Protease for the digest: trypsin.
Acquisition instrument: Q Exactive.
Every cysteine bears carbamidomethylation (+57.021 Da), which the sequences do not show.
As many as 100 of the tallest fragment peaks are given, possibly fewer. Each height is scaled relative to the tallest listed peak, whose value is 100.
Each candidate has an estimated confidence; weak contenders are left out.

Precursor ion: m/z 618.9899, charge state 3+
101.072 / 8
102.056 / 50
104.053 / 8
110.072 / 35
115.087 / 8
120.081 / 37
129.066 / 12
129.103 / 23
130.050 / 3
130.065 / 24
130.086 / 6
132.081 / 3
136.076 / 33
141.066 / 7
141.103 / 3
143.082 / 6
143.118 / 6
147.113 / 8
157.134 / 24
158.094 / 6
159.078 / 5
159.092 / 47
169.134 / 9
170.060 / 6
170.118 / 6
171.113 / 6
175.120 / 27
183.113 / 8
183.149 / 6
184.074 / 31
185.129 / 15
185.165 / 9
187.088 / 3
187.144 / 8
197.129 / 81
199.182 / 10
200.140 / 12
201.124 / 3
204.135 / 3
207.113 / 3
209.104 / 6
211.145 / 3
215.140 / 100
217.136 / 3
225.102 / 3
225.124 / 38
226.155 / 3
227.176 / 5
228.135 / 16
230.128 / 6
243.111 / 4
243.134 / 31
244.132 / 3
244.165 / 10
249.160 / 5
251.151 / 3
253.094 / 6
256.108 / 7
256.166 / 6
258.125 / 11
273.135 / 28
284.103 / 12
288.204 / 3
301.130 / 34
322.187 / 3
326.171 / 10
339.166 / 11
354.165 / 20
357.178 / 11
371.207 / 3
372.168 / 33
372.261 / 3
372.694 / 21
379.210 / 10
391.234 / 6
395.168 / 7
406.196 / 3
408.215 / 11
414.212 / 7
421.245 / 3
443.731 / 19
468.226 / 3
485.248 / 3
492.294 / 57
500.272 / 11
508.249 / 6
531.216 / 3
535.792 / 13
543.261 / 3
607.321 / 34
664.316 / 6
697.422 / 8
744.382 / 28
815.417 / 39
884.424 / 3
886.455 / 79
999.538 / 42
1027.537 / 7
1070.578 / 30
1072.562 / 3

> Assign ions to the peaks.
a2	215.14
y8	886.46
y4	492.29
a1	102.06
Imm-W	159.09
y9	999.54
y7	815.42
b2-H2O	225.12
Imm-F	120.08
Imm-H	110.07
NW internal	301.13
y5	607.32
NWA internal	372.17
b2	243.13
y10	1070.58
NW-CO internal	273.14
y6	744.38
y1	175.12
AI-CO internal	157.13
y6++	372.69
b3-H2O	354.17
y8++	443.73
IN internal	228.14
AI internal	185.13
y10++	535.79
IN-CO internal	200.14
EIN-H2O internal	339.17
y9++	500.27
WA internal	258.13
y7++	408.22
EIN internal	357.18
y3	379.21
AA-CO internal	115.09
AAHD internal	395.17
INW internal	414.21
LG internal	171.11
LG-CO internal	143.12
WA-CO internal	230.13
AA internal	143.08
HD internal	253.09
AIA internal	256.17
AH internal	209.10
y1-NH3	158.09
y2	322.19
INWA internal	485.25
EINW internal	543.26
WAI internal	371.21

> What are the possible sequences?
ELEINWAIAAHDLGFR (prob. 99%)

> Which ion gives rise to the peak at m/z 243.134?
For m/z 243.134, the assignment is b2: the first 2 residues (EL), charge 1+.

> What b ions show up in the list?
b2.

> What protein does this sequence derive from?
Translation initiation factor IF-3 (NCU01469, Q7RXW2), residues 176 to 191.

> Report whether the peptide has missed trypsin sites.
There are none.